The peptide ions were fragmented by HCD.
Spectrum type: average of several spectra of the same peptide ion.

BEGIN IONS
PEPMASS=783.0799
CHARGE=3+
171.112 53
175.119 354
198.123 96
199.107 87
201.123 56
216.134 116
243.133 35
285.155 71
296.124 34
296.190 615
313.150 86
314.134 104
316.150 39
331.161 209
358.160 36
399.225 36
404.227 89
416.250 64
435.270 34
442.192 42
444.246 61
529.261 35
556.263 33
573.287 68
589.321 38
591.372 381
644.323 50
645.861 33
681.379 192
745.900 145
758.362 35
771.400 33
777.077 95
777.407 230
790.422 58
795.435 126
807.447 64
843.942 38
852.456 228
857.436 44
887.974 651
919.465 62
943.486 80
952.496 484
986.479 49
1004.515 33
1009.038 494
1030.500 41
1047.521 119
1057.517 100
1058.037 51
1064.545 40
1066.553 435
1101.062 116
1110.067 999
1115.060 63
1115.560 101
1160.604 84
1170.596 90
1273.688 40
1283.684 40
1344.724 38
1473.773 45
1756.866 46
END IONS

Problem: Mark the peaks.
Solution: y1+ +R (175.119), y4+ +FLR (591.372), y4++ (296.190), y6+ +TD (807.447), y6++ (404.227), y8+ +QE (1064.545), y9++ +I (589.321), y10++ +L (645.861), y11++ +A (681.379), y12++ +E (745.900), y13++ +V (795.435), y14++ +N (852.456), y15++ +A (887.974), y18++ +DLE (1066.553), y19++ +S (1110.067), b2+ +KS (216.134), b3+ +D (331.161), b4+ +L (444.246), b5+ +E (573.287), b6+ +A (644.323), b7+ +N (758.362), b8+ +V (857.436), b9+ +E (986.479), b10+ +A (1057.517), b10++ (529.261), b11+ +L (1170.596), b12+ +I (1283.684), b16+ (1756.866), y6-NH3+ (790.422), y7-NH3+ (919.465), y8-NH3+ (1047.521), y9-NH3+ (1160.604), y10-NH3+ (1273.688), y11-NH3+ (1344.724), y12-NH3+ (1473.773), y14-NH3++ (843.942), y18-NH3++ (1058.037), y19-H2O++ (1101.062), b2-H2O+ (198.123), b2-NH3+ (199.107), b3-H2O+ (313.150), b3-NH3+ (314.134), b5-NH3+ (556.263), a4+ (416.250), precursor-H2O+++ (777.077), precursor-NH3+++ (777.407), int LE (243.133), int ANV (285.155), int SDL (316.150), int DLE (358.160)

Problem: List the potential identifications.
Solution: KSDLEANVEALIQETDFLRR
ID confidence: 0.99

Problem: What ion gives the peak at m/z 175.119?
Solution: The ion observed at m/z 175.119 is y1+. It represents the last residue (R), charge 1+.

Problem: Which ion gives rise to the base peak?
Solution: m/z 1110.067 is due to y19++, that is, the last 19 residues (SDLEANVEALIQETDFLRR), charge 2+.

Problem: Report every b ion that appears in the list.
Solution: b2, b3, b4, b5, b6, b7, b8, b9, b10, b11, b12 and b16.